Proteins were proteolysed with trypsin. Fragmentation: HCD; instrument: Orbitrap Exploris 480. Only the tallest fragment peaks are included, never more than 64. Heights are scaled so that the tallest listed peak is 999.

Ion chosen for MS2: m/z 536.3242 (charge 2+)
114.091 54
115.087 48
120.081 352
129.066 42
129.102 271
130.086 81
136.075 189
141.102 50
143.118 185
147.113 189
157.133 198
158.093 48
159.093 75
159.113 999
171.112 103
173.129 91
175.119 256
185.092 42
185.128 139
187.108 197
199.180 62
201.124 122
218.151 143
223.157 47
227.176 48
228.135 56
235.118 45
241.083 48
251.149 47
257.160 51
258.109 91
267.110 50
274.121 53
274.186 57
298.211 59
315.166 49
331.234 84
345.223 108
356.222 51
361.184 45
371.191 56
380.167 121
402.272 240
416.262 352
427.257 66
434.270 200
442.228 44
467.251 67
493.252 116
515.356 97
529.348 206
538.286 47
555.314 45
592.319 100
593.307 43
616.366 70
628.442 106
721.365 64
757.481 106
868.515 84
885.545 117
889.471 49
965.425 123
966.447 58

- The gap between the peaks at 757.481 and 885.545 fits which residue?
  The observed gap, 128.064, agrees with the residue mass of glutamine (Q), 128.059.

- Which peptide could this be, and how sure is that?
  1. SVQELIALAK: 99%

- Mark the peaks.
  159.113: a2, 129.102: y1-H2O, 402.272: y4, 434.270: y8-H2O++, 187.108: b2, 147.113: y1, 218.151: y2, 201.124: y2-NH3, 885.545: y8, 757.481: y7, 628.442: y6, 515.356: y5, 331.234: y3, 868.515: y8-NH3, 130.086: y1-NH3, 427.257: int. ELIA, 298.211: int. LIA, 371.191: int. QEL, 315.166: b3

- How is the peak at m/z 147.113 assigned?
  The signal at m/z 147.113 corresponds to y1, namely the last residue (K), charge 1+.